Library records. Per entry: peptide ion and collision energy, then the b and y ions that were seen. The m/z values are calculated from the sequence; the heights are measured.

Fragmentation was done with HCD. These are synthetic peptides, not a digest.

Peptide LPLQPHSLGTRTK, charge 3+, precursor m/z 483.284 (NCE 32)
{147.1128, 0.15} y(1)
{211.1441, 0.30} b(2)
{343.7029, 0.02} b(6)^2+
{381.7271, 0.10} y(7)^2+
{387.2189, 0.07} b(7)^2+
{450.2565, 0.27} y(8)^2+
{452.2867, 0.02} b(4)
{498.7829, 0.81} y(9)^2+
{505.3093, 0.06} y(4)
{562.3307, 0.34} y(5)
{562.8122, 0.20} y(10)^2+
{619.3542, 0.41} y(11)^2+
{667.8806, 1.00} y(12)^2+
{675.4148, 0.22} y(6)
{686.3984, 0.04} b(6)
{762.4468, 0.34} y(7)
{899.5057, 0.06} y(8)
{996.5585, 0.66} y(9)

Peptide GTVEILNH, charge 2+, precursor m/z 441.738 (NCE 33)
{156.0768, 1.00} y(1)
{159.0764, 0.25} b(2)
{270.1197, 0.84} y(2)
{383.2037, 0.42} y(3)
{387.1874, 0.03} b(4)
{496.2878, 0.53} y(4)
{625.3304, 0.53} y(5)
{724.3988, 0.12} y(6)

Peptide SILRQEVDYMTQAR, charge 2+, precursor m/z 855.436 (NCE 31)
{175.1190, 0.33} y(1)
{201.1234, 0.20} b(2)
{246.1561, 0.07} y(2)
{314.2074, 0.04} b(3)
{374.2146, 0.04} y(3)
{470.3085, 0.13} b(4)
{475.2623, 0.08} y(4)
{552.7878, 0.03} b(9)^2+
{598.3671, 0.03} b(5)
{606.3028, 0.06} y(5)
{618.3081, 0.02} b(10)^2+
{668.8319, 0.02} b(11)^2+
{698.8355, 0.02} y(11)^2+
{727.4097, 0.17} b(6)
{755.3776, 0.04} y(12)^2+
{769.3661, 1.00} y(6)
{811.9196, 0.02} y(13)^2+
{826.4781, 0.07} b(7)
{884.3931, 0.18} y(7)
{941.5051, 0.98} b(8)
{983.4615, 0.20} y(8)
{1104.5684, 0.11} b(9)
{1112.5040, 0.13} y(9)
{1235.6089, 0.10} b(10)
{1240.5626, 0.17} y(10)
{1336.6566, 0.05} b(11)
{1464.7151, 0.06} b(12)
{1509.7478, 0.02} y(12)
{1535.7522, 0.07} b(13)

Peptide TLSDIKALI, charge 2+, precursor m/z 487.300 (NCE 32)
{132.1019, 0.37} y(1)
{215.1390, 1.00} b(2)
{245.1860, 0.24} y(2)
{302.1711, 0.05} b(3)
{417.1980, 0.08} b(4)
{444.3181, 0.44} y(4)
{530.2820, 0.05} b(5)
{557.4021, 0.30} y(5)
{672.4291, 0.13} y(6)
{729.4141, 0.18} b(7)
{759.4611, 0.76} y(7)
{842.4982, 0.08} b(8)
{872.5452, 0.04} y(8)

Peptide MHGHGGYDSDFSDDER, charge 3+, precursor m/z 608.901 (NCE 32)
{175.1190, 0.17} y(1)
{269.1067, 0.25} b(2)
{289.1186, 0.09} b(6)^2+
{304.1616, 0.52} y(2)
{326.1281, 0.03} b(3)
{370.6503, 0.08} b(7)^2+
{384.6616, 0.07} y(6)^2+
{419.1885, 0.18} y(3)
{428.1638, 0.34} b(8)^2+
{463.1870, 0.08} b(4)
{471.6798, 0.09} b(9)^2+
{529.1932, 0.36} b(10)^2+
{534.2155, 0.31} y(4)
{577.2300, 0.09} b(6)
{602.7275, 0.04} b(11)^2+
{621.2474, 1.00} y(5)
{740.2933, 0.07} b(7)
{750.2871, 0.07} y(13)^2+
{761.2704, 0.04} b(14)^2+
{768.3159, 0.49} y(6)
{778.7979, 0.04} y(14)^2+
{847.3273, 0.07} y(15)^2+
{855.3203, 0.12} b(8)
{883.3428, 0.26} y(7)
{942.3523, 0.04} b(9)
{970.3748, 0.19} y(8)
{1057.3793, 0.26} b(10)
{1085.4017, 0.08} y(9)
{1248.4651, 0.03} y(10)

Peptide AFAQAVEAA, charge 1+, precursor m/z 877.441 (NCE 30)
{161.0921, 0.03} y(2)
{219.1128, 0.55} b(2)
{290.1499, 0.44} b(3)
{418.2085, 0.63} b(4)
{489.2456, 1.00} b(5)
{588.3140, 0.34} b(6)
{717.3566, 0.15} b(7)
{788.3937, 0.06} b(8)

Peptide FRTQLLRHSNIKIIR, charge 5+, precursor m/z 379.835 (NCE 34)
{152.5920, 0.02} b(2)^2+
{175.1190, 1.00} y(1)
{201.1472, 0.02} y(3)^2+
{265.1947, 0.04} y(4)^2+
{288.2030, 0.61} y(2)
{304.1768, 0.18} b(2)
{321.7367, 0.02} y(5)^2+
{323.6872, 0.02} b(5)^2+
{401.2871, 0.92} y(3)
{405.2245, 0.07} b(3)
{417.2666, 0.12} y(10)^3+
{418.5669, 0.02} b(10)^3+
{454.9612, 0.05} y(11)^3+
{458.2798, 0.06} b(7)^2+
{490.8036, 0.04} y(8)^2+
{526.8093, 0.04} b(8)^2+
{529.3820, 0.44} y(4)
{533.2831, 0.11} b(4)
{568.8542, 0.03} y(9)^2+
{570.3253, 0.04} b(9)^2+
{625.3962, 0.04} y(10)^2+
{627.3467, 0.10} b(10)^2+
{642.4661, 0.07} y(5)
{681.9382, 0.02} y(11)^2+
{759.4512, 0.02} b(6)
{843.5411, 0.02} y(7)

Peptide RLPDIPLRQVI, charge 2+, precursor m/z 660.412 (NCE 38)
{132.1019, 0.07} y(1)
{231.1703, 0.02} y(2)
{270.1924, 0.13} b(2)
{346.7081, 0.05} b(6)^2+
{367.2452, 0.07} b(3)
{481.3007, 0.19} b(8)^2+
{482.2722, 1.00} b(4)
{515.3300, 0.05} y(4)
{525.8190, 0.02} y(9)^2+
{545.3300, 0.10} b(9)^2+
{594.8642, 0.04} b(10)^2+
{595.3562, 0.55} b(5)
{725.4669, 0.46} y(6)
{805.4930, 0.14} b(7)
{838.5509, 0.92} y(7)
{953.5778, 0.05} y(8)
{1050.6306, 0.47} y(9)
{1163.7147, 0.14} y(10)

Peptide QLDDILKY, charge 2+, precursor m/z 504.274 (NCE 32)
{182.0812, 0.79} y(1)
{242.1499, 0.10} b(2)
{310.1761, 1.00} y(2)
{357.1768, 0.05} b(3)
{413.7371, 0.11} b(7)^2+
{423.2602, 0.37} y(3)
{472.2038, 0.09} b(4)
{536.3442, 0.16} y(4)
{585.2878, 0.06} b(5)
{651.3712, 0.13} y(5)
{766.3981, 0.36} y(6)
{879.4822, 0.06} y(7)

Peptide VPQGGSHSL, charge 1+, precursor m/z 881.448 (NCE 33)
{356.1928, 0.32} y(3)
{443.2249, 0.14} y(4)
{526.2620, 0.18} b(6)
{557.2678, 0.47} y(6)
{663.3209, 0.30} b(7)
{750.3529, 0.29} b(8)
{782.3792, 1.00} y(8)

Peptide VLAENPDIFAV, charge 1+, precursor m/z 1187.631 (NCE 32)
{213.1598, 0.48} b(2)
{284.1969, 0.35} b(3)
{336.1918, 0.11} y(3)
{413.2395, 0.36} b(4)
{527.2824, 0.54} b(5)
{661.3555, 1.00} y(6)
{739.3621, 0.70} b(7)
{852.4462, 0.34} b(8)
{999.5146, 0.23} b(9)

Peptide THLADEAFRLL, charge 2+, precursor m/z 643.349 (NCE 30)
{239.1139, 1.00} b(2)
{352.1979, 0.44} b(3)
{401.2871, 0.03} y(3)
{423.2350, 0.08} b(4)
{521.2593, 0.07} b(9)^2+
{538.2620, 0.06} b(5)
{548.3555, 0.03} y(4)
{577.8013, 0.07} b(10)^2+
{592.8248, 0.27} y(10)^2+
{619.3926, 0.07} y(5)
{748.4352, 0.16} y(6)
{863.4622, 0.20} y(7)
{934.4993, 0.60} y(8)
{1047.5834, 0.84} y(9)